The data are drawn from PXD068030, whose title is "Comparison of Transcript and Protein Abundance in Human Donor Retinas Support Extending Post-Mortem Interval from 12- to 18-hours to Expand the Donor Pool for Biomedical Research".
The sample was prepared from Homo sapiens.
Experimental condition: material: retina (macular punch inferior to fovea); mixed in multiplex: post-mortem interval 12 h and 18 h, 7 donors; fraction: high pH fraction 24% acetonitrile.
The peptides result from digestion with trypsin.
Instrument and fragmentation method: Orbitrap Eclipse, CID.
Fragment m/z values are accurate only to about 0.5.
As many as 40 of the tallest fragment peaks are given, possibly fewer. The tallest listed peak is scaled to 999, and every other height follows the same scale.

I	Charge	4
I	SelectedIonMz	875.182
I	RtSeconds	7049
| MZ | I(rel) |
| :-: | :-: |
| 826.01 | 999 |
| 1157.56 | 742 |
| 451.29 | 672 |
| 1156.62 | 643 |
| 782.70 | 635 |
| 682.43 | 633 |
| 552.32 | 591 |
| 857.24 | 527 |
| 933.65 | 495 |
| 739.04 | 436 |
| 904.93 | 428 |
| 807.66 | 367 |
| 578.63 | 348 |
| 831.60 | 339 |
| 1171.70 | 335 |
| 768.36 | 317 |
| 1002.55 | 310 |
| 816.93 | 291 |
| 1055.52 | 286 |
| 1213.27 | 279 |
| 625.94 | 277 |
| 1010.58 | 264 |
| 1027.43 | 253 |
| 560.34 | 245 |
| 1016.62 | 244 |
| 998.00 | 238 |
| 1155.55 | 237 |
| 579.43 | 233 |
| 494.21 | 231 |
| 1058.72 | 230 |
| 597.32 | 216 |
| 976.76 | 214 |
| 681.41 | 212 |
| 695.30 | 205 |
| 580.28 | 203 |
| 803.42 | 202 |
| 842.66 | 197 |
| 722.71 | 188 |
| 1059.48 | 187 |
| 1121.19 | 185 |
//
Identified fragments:
y1+ 451.29
y8+ 1156.62
y2+ 552.32
b13++ 933.65
b17++ 1171.70
y4+ 768.36
y12++ 816.93
y7+ 1055.52
b18-H2O++ 1213.27
b8++ 625.94
b7++ 560.34
b14++ 998.00
y3+ 681.41
y10++ 695.30
b11++ 803.42
b16++ 1121.19
Peptide matches:
1) (tmtpro)-LIDETQDMLLEM(ox)LEDMTTGTESETK(tmtpro)	good
Molecular formula: C134[13C]14H247N29[15N]4O56S3
Theoretical neutral mass: 3496.7008 Da
Matched intensity: 39%
Backbone bonds with an ion: 13 of 24
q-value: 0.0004
Protein's organism: Homo sapiens
Measured neutral mass: 3496.699 Da